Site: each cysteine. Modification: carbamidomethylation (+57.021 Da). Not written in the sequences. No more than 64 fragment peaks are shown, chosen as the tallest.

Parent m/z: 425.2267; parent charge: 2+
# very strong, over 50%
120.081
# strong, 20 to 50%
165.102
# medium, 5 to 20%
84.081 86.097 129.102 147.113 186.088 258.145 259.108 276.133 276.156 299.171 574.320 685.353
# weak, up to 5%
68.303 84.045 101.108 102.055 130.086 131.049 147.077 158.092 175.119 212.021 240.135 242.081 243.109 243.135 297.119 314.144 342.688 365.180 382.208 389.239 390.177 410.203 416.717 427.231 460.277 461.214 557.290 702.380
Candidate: FQNAIEK (99%)
Formula: C38H60N10O12
Cleavages seen: 6 of 6
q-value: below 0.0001
Residues the ladder does not order: none
Fragment annotation: 147.113 is y1, 276.156 is y2, 389.239 is y3, 460.277 is y4, 574.320 is y5, 702.380 is y6, 276.133 is b2, 390.177 is b3, 461.214 is b4, 129.102 is y1-H2O, 130.086 is y1-NH3, 258.145 is y2-H2O, 557.290 is y5-NH3, 685.353 is y6-NH3, 342.688 is y6-H2O++, 259.108 is b2-NH3, 416.717 is p-NH3++, 158.092 is internal NA-CO, 186.088 is internal NA, 243.109 is internal QN, 243.135 is internal IE, 299.171 is internal NAI, 314.144 is internal QNA, 427.231 is internal QNAI, 84.045 is immonium E-H2O, 84.081 is immonium K-NH3, 86.097 is immonium L/I, 101.108 is immonium K, 102.055 is immonium E, 120.081 is immonium F

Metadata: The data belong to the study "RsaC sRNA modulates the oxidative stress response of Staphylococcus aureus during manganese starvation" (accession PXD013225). Sample source (organism): Staphylococcus aureus. The study examines how the atypical small RNA RsaC of Staphylococcus aureus controls the oxidative stress response, manganese import and nutritional immunity. Label-free proteomics compared cytoplasmic proteins of tested strains grown for 6 h in BHI or in manganese-depleted (chelex-treated) BHI with or without added MnCl2. Experimental condition: material: cytoplasmic proteins; method: label-free nanoLC-MS/MS. Digestion protease: trypsin.